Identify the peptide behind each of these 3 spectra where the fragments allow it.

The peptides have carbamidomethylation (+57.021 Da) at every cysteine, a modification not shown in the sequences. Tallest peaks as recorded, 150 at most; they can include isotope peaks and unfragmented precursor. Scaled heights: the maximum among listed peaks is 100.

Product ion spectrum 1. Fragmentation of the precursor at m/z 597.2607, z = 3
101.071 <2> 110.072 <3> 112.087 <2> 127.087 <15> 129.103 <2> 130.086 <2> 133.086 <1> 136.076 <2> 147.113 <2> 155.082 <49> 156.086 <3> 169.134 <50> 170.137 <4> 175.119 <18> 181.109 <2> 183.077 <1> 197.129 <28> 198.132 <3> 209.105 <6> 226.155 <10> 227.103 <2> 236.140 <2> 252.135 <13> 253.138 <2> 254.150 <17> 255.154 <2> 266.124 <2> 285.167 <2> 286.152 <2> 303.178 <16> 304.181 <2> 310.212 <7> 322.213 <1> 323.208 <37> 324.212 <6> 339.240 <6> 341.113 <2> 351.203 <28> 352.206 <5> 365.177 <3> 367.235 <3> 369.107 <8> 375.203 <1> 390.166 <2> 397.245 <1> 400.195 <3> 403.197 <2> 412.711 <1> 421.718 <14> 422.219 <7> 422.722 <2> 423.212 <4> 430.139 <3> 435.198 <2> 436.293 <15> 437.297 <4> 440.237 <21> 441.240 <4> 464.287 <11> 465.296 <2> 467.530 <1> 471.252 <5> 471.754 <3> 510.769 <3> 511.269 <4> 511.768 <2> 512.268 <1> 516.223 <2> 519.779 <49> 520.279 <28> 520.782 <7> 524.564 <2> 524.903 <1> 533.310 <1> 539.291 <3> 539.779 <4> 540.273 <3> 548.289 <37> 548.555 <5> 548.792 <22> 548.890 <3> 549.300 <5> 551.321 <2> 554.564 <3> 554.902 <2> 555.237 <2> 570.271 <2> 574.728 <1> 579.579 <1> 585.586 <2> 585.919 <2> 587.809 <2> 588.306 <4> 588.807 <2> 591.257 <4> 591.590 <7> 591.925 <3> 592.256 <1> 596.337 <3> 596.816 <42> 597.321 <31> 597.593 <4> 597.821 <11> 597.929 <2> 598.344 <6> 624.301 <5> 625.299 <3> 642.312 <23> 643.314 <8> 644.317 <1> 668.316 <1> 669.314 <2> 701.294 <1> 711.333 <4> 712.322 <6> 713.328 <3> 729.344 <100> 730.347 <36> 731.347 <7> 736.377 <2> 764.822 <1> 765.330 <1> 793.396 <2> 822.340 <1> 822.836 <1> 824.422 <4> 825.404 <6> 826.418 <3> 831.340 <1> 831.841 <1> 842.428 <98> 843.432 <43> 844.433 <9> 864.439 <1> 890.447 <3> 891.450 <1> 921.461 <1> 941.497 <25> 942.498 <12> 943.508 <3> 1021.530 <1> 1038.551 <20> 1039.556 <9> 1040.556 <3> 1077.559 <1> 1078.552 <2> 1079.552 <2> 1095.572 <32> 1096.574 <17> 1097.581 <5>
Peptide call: RQDIESLNQYDAGDK + a calcium ion in place of two protons (+37.947 Da) (site open)
Assignment confidence: moderate
Peaks accounted for:
101.071: Imm-Q
112.087: Imm-R-NH3
129.103: y1-H2O
130.086: y1-NH3
136.076: Imm-Y
147.113: y1
285.167: b2
365.177: b6(2+)
400.195: b3
412.711: b7-H2O(2+)
421.718: b7(2+)
422.219: b7(2+) iso1
422.722: b7(2+) iso2
574.728: y10(2+)
591.257: prec-H2O(3+)
591.590: prec-NH3(3+)
591.925: prec-NH3(3+) iso1
592.256: prec-NH3(3+) iso2
624.301: b10(2+)
642.312: b5
643.314: b5 iso1
644.317: b5 iso2
711.333: b6-H2O
712.322: b6-NH3
713.328: b6-NH3 iso1
729.344: b6
730.347: b6 iso1
731.347: b6 iso2
764.822: b13(2+)
765.330: b13(2+) iso1
822.340: b14(2+)
822.836: b14(2+) iso1
824.422: b7-H2O
825.404: b7-NH3
842.428: b7
843.432: b7 iso1
844.433: b7 iso2

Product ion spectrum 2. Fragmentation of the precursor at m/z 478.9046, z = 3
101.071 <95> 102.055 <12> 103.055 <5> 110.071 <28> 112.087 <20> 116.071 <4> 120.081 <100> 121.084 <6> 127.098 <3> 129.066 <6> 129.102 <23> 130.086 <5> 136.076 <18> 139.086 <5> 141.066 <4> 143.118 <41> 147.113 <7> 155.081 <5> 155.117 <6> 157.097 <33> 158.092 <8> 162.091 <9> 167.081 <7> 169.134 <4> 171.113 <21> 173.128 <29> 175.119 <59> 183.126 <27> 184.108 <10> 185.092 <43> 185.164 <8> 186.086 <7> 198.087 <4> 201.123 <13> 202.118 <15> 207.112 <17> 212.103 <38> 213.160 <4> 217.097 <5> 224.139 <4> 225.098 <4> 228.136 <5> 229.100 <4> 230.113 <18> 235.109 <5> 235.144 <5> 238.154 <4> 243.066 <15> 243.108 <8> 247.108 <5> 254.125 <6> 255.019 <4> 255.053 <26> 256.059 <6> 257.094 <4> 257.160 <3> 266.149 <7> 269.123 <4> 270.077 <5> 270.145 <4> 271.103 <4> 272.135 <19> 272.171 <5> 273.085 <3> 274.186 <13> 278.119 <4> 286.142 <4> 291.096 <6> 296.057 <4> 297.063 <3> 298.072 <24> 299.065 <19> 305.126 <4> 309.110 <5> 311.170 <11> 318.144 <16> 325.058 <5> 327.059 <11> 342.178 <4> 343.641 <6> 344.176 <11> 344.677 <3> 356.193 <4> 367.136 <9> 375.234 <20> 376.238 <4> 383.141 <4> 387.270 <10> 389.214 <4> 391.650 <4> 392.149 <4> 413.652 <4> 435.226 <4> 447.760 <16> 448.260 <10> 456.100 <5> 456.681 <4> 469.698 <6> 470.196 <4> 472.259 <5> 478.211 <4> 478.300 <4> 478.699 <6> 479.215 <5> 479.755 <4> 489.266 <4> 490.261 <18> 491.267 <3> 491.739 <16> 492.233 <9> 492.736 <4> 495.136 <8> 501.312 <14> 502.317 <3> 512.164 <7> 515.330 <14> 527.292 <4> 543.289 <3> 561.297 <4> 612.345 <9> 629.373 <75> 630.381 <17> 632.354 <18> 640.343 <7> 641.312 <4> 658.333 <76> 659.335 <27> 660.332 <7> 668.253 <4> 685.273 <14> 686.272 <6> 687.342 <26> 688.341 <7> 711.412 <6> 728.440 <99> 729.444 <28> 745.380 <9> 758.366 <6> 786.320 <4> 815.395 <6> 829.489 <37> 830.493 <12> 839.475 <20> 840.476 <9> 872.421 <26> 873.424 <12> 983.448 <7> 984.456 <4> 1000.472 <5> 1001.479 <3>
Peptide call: FSTVQGGAGS(-h2o)ADTVR
Assignment confidence: moderate
Peaks accounted for:
101.071: Imm-Q
112.087: Imm-R-NH3
120.081: Imm-F
121.084: Imm-F iso1
158.092: y1-NH3
175.119: y1
186.086: internal GGA
198.087: internal AGS(-h2o)
207.112: a2
217.097: b2-H2O
235.109: b2
243.108: internal QGG
257.160: y2-NH3
269.123: internal AGS(-h2o)A
274.186: y2
318.144: b3-H2O
342.178: internal VQGG
344.176: y7(2+)
344.677: y7(2+) iso1
375.234: y3
376.238: y3 iso1
435.226: b4
472.259: y4-H2O
490.261: y4
491.267: y4 iso1
491.739: y11-H2O(2+)
492.233: y11-NH3(2+)
492.736: y11-NH3(2+) iso1
543.289: y5-H2O
561.297: y5
687.342: y7
688.341: y7 iso1
758.366: y8
815.395: y9
872.421: y10
873.424: y10 iso1
983.448: y11-NH3
984.456: y11-NH3 iso1
1000.472: y11
1001.479: y11 iso1

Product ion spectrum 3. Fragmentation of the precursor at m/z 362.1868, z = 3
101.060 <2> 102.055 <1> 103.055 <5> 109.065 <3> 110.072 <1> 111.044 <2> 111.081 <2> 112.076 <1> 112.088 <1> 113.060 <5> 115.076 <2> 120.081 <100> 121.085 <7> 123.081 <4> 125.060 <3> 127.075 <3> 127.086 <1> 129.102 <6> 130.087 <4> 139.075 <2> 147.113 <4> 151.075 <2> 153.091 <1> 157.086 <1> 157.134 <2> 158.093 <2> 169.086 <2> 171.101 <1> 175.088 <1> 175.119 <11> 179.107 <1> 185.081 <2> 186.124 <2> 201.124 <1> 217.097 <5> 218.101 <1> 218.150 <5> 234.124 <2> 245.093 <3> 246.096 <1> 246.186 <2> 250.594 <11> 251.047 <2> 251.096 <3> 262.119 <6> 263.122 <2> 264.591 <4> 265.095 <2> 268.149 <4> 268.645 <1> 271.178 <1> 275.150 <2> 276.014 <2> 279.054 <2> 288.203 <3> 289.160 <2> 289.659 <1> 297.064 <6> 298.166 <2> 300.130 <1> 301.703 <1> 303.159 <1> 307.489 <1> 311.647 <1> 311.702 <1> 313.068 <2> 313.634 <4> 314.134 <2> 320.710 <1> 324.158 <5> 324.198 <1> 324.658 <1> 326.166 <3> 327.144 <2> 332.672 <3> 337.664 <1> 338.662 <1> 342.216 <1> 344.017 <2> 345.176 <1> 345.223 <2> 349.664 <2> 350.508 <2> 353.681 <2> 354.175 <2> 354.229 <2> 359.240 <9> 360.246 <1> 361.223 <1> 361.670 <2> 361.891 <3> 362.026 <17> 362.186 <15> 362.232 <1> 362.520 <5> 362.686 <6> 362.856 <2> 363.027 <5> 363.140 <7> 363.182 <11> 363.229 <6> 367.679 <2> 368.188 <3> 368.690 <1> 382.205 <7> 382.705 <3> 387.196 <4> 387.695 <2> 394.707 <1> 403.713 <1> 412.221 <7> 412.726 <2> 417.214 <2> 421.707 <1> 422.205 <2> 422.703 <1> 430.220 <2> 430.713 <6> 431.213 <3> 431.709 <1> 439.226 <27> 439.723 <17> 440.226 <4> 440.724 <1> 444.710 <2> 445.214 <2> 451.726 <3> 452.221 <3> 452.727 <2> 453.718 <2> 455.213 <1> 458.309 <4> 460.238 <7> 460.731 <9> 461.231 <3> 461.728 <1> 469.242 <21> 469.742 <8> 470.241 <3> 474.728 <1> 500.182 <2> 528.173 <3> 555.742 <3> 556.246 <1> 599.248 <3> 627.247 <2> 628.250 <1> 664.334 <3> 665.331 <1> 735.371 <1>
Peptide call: FNVEVVAIR + a calcium ion in place of two protons (+37.947 Da) (site open)
Assignment confidence: strong
Peaks accounted for:
112.088: Imm-R-NH3
120.081: Imm-F
121.085: Imm-F iso1
158.093: y1-NH3
175.119: y1
234.124: a2
245.093: b2-NH3
246.096: b2-NH3 iso1
262.119: b2
263.122: b2 iso1
271.178: y2-NH3
275.150: y7(3+)
288.203: y2
342.216: y3-NH3
353.681: y6-H2O(2+)
354.175: y6-NH3(2+)
359.240: y3
360.246: y3 iso1
362.186: prec(3+)
362.520: prec(3+) iso1
362.856: prec(3+) iso2
412.221: y7(2+)
412.726: y7(2+) iso1
458.309: y4
460.238: y8-H2O(2+)
460.731: y8-NH3(2+)
461.231: y8-NH3(2+) iso1
461.728: y8-NH3(2+) iso2
469.242: y8(2+)
469.742: y8(2+) iso1
470.241: y8(2+) iso2
500.182: a4
528.173: b4
599.248: a5
627.247: b5
628.250: b5 iso1

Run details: Protease for the digest: trypsin. Acquisition: HCD on Q Exactive HF.